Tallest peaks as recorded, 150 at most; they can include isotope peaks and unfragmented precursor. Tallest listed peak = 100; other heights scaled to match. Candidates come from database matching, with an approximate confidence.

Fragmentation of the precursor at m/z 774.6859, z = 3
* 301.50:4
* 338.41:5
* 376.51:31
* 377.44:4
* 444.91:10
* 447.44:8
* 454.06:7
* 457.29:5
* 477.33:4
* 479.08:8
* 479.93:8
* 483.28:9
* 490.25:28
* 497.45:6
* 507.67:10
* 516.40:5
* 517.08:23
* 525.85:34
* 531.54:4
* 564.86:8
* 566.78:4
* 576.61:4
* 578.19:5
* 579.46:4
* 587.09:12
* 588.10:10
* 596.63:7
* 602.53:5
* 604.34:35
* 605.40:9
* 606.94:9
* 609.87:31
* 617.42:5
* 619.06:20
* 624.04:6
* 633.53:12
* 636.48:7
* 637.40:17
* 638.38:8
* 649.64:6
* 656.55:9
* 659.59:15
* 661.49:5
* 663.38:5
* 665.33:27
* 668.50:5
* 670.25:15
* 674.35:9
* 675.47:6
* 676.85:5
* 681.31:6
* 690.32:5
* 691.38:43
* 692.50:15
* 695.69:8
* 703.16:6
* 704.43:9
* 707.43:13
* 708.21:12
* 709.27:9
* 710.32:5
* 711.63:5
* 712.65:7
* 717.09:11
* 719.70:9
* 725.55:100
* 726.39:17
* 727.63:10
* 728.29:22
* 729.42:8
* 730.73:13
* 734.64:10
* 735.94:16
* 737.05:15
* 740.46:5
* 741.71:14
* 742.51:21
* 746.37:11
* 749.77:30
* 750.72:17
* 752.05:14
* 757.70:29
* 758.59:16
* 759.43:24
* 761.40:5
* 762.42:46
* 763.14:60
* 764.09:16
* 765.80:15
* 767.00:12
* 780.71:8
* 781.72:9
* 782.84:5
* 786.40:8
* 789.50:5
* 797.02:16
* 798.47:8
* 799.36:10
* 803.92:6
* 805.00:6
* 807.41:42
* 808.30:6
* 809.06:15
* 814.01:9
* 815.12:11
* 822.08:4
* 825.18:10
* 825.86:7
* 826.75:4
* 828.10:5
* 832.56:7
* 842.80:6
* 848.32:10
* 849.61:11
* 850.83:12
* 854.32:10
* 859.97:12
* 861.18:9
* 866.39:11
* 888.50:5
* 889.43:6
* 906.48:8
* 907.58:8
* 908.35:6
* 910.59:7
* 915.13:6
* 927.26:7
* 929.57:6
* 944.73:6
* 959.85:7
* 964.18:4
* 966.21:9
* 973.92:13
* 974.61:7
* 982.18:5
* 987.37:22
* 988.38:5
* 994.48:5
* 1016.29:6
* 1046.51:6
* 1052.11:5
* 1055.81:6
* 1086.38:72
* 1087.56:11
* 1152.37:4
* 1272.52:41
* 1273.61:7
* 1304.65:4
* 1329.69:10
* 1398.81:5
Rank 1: [TMT6plex]-SS[Phospho]DSWDVWGSGSASNNK[TMT6plex]
How sure: weak
Alternatives: [TMT6plex]-SSDS[Phospho]WDVWGSGSASNNK[TMT6plex] (weak); [TMT6plex]-S[Phospho]SDSWDVWGSGSASNNK[TMT6plex] (very weak)
Positional isomers that this scan does not fully resolve.
Protein match: ADP-ribosylation factor GTPase-activating protein 1 (Arfgap1, Q9EPJ9) | Observed mass: 2321.036 Da
Peaks accounted for for the first candidate: 490.25 = y2; 604.34 = y3; 691.38 = y4; 762.42 = y5; 906.48 = y7; 497.45 = y8^2+; 525.85 = y9^2+; 619.06 = y10^2+; 668.50 = y11^2+; 725.55 = y12^2+; 987.37 = b6; 1086.38 = b7; 1272.52 = b8; 665.33 = b9^2+; 859.97 = b14^2+; 973.92 = b16^2+; 674.35 = y4-NH3; 888.50 = y7-H2O; 609.87 = y10-H2O^2+; 854.32 = b5-H2O; 728.29 = b11-H2O^2+; 807.41 = b13-H2O^2+; 850.83 = b14-H2O^2+; 605.40 = y3 isotope; 692.50 = y4 isotope; 1087.56 = b7 isotope; 1273.61 = b8 isotope

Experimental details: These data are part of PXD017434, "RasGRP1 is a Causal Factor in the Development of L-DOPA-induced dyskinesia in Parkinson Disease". Material from Mus musculus was analysed. Experimental condition: material: striatum; treatment: L-DOPA; extract: phosphopeptide enrichment (Fe-NTA). Proteins were cut into peptides with trypsin. The measurements used Orbitrap Fusion as the mass spectrometer and CID for fragmentation. Fragment tolerance: 0.5 m/z.